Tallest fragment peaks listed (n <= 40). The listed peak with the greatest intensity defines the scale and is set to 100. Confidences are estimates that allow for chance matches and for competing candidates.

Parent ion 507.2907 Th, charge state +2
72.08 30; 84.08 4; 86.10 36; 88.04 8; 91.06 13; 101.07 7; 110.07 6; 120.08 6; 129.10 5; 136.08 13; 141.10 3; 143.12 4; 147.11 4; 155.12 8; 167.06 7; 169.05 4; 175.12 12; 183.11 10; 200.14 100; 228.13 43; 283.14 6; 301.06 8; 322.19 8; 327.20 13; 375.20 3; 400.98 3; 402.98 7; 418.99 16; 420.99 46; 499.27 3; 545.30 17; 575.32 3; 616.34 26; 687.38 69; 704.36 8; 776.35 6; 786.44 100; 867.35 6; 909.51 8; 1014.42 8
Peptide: NIVAAGLAER
Assignment confidence: 99%
Mods: none
Matched intensity: 65%
Cleavages seen: 6 of 9
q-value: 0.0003
Organism: Pseudomonas aeruginosa
Measured neutral mass: 1012.567 Da
Residues the ladder does not order: N1-I2, G6-L7, A8-E9
Matched peaks: y8 = 786.44 | a2 = 200.14 | y7 = 687.38 | b2 = 228.13 | imm(L/I) = 86.10 | imm(V) = 72.08 | y6 = 616.34 | y5 = 545.30 | b3 = 327.20 | y1 = 175.12 | y3 = 375.20

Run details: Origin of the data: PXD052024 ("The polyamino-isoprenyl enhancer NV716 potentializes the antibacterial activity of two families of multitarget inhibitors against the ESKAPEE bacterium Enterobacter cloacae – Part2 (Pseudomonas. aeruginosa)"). The sample comes from Pseudomonas aeruginosa BWHPSA046. Sample conditions: strain: PAO1; material: total cell lysate; extract: streptavidin enrichment of desthiobiotin-clicked proteins. The proteins were cleaved with trypsin. The mass spectrometer used for acquisition was Q Exactive Plus. Fragments with a clear isotope pattern were recalculated as singly charged ions.